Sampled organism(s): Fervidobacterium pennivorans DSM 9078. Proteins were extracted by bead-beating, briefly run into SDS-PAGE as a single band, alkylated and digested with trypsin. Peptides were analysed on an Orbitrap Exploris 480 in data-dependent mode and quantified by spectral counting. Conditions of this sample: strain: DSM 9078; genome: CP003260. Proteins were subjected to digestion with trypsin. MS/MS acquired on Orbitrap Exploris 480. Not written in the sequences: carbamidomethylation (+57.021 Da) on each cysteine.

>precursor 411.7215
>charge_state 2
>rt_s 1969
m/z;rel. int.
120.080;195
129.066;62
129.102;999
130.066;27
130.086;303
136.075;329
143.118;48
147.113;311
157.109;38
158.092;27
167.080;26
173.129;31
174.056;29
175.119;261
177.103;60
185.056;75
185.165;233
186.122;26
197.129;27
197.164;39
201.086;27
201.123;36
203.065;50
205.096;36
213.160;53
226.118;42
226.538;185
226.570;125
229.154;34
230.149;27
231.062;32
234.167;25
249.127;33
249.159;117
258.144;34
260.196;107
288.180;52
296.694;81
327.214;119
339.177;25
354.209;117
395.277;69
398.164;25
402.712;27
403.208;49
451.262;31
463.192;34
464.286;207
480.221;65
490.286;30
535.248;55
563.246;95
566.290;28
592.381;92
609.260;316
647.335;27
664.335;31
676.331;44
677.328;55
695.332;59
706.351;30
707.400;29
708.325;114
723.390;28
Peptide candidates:
- DDKGFLK, probability 0.95
Mods: none | Calculated mass: 821.4283 Da | Error: +0.2 ppm | Explained intensity: 47% | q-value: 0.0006 | Protein: Peptidase family protein (Ferpe_1936, H9UEP2) | Neutral mass: 821.428 Da | Cleavage: one end was not made by the enzyme | Stretches of unproven order: G4-F5
Annotation: 120.08 immonium F; 129.10 y1-18; 130.09 y1-17; 147.11 y1; 203.07 a2; 231.06 b2; 260.20 y2; 288.18 y5-17^2; 296.69 y5^2; 354.21 y6^2; 398.16 b4-18; 402.71 prec-18^2; 403.21 prec-17^2; 464.29 y4; 535.25 a5; 563.25 b5; 592.38 y5; 676.33 b6; 707.40 y6